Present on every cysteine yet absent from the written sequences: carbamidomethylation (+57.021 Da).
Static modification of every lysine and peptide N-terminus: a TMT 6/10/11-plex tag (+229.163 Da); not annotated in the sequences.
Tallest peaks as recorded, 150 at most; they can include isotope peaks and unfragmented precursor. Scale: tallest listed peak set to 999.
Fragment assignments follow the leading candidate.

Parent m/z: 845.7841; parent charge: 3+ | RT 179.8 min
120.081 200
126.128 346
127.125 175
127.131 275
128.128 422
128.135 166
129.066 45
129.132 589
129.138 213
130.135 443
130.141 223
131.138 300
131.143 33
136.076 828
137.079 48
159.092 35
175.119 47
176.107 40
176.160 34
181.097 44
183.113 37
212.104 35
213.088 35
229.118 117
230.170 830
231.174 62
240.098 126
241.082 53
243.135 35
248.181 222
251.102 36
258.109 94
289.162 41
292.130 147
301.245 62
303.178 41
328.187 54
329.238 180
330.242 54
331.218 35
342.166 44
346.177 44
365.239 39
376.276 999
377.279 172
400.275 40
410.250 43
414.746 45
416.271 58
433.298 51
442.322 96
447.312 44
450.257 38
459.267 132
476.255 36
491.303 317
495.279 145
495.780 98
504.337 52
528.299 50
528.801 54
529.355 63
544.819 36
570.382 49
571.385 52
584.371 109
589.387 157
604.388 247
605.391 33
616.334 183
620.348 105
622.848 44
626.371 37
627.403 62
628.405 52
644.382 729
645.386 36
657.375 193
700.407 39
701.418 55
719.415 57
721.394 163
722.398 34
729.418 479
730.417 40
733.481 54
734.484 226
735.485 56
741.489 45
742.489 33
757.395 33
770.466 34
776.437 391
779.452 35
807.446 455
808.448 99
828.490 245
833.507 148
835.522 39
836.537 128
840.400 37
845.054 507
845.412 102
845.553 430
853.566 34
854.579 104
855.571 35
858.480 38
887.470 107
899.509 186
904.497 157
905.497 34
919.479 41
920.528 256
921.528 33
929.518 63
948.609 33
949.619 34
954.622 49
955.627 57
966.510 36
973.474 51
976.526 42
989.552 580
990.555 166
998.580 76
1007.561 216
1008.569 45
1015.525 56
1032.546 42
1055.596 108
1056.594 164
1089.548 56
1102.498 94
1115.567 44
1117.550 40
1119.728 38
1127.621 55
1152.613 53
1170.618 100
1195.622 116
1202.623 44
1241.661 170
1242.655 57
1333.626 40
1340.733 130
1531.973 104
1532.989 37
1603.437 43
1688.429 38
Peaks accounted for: 126.128 (reporter), 127.125 (reporter), 127.131 (reporter), 128.128 (reporter), 128.135 (reporter), 129.132 (reporter), 129.138 (reporter), 130.135 (reporter), 130.141 (reporter), 131.138 (reporter), 131.143 (reporter), 136.076 (Y immonium), 137.079 (Y immonium iso1), 229.118 (internal-LD), 230.170 (intact tag), 231.174 (intact tag iso1), 251.102 (internal-SY), 292.130 (internal-YQ), 328.187 (internal-VLD), 376.276 (y1), 377.279 (y1 iso1), 416.271 (b2), 491.303 (y2), 529.355 (b3), 604.388 (y3), 605.391 (y3 iso1), 626.371 (b4-H2O), 644.382 (b4), 645.386 (b4 iso1), 719.415 (y4), 776.437 (y5), 779.452 (a5), 807.446 (b5), 808.448 (b5 iso1), 887.470 (y6-NH3), 904.497 (y6), 905.497 (y6 iso1), 920.528 (b6), 921.528 (b6 iso1), 989.552 (b7-H2O), 990.555 (b7-H2O iso1), 1007.561 (b7), 1008.569 (b7 iso1), 1015.525 (y7-NH3), 1032.546 (y7), 1152.613 (b8-H2O), 1170.618 (b8), 1195.622 (y8), 1241.661 (b9), 1242.655 (b9 iso1), 1340.733 (b10)
Putative IDs:
  SVLDYLSYAVYQQGDLDK, high, 98%
Calculated monoisotopic mass: 2534.3310 Da
Error: -0.2 ppm
Bonds covered: 16 of 17
Source protein: Prolyl 4-hydroxylase subunit alpha-1 (P4HA1, P13674)

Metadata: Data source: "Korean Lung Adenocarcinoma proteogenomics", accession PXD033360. The sample was taken from Homo sapiens. Sample conditions: material: lung tissue; clinical group: never-smoker lung adenocarcinoma without EGFR or ALK alteration; extract: tryptic peptides, high-pH reversed-phase fraction, global proteome; fraction: 17. enzyme=trypsin. Peptides were fragmented with HCD and the spectra were recorded on Q Exactive.